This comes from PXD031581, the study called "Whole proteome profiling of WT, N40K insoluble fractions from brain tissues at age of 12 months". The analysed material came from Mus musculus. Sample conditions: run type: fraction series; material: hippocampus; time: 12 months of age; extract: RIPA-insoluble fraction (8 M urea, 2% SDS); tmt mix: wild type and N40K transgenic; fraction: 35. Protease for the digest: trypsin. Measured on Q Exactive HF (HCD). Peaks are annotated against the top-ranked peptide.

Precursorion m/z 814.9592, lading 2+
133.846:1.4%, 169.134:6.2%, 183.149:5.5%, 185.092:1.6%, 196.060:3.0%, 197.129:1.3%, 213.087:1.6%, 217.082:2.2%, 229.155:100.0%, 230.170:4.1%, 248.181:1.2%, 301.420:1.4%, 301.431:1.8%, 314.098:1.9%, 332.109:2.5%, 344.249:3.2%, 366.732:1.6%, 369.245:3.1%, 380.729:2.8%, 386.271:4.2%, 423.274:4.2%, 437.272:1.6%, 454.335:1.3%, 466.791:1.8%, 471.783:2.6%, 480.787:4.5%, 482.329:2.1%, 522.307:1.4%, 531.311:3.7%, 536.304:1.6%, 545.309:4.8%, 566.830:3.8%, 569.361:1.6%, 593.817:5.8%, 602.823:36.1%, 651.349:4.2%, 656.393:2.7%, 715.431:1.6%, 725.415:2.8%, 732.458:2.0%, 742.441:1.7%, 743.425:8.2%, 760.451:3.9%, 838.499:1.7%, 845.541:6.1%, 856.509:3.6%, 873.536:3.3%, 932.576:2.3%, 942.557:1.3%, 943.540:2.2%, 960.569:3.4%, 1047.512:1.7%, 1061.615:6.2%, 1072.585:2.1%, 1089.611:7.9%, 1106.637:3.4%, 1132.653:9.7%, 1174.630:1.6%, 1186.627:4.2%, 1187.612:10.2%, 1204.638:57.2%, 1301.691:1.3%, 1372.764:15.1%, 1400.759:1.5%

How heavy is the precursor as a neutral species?
Computed: 1627.904 Da. Method: (m/z − 1.00728) × 2.

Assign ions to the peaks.
y2 +PI (229.16); b1 +(tmt)-R (386.27); b5 (760.45); b6 +I (873.54); b6++ (437.27); b7 +S (960.57); b7++ (480.79); b8 +E (1089.61); b8++ (545.31); b9 +D (1204.64); b9++ (602.82); b10 +P (1301.69); b10++ (651.35); b11 +V (1400.76); b2-NH3 (482.33); b3-NH3 (569.36); b4-NH3 (656.39); b5-H2O (742.44); b5-NH3 (743.43); b6-NH3 (856.51); b7-H2O (942.56); b7-NH3 (943.54); b7-H2O++ (471.78); b8-NH3 (1072.59); b8-H2O++ (536.30); b9-H2O (1186.63); b9-NH3 (1187.61); b9-H2O++ (593.82); a5 (732.46); a6 (845.54); a7 (932.58); a8 (1061.62); a11 (1372.76); PV-CO internal (169.13); DP-CO internal (185.09); PV internal (197.13); DP internal (213.09); SE internal (217.08); SED-H2O internal (314.10); SED internal (332.11); intact tag (230.17)

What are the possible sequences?
(tmt)-RISSSISEDPVPI 0.99

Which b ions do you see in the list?
b1, b5, b6, b7, b8, b9, b10 and b11.

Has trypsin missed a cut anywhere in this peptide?
Yes: after R1 (1 in all).

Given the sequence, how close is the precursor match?
The error is +3.3 ppm relative to the theoretical m/z of 814.9565.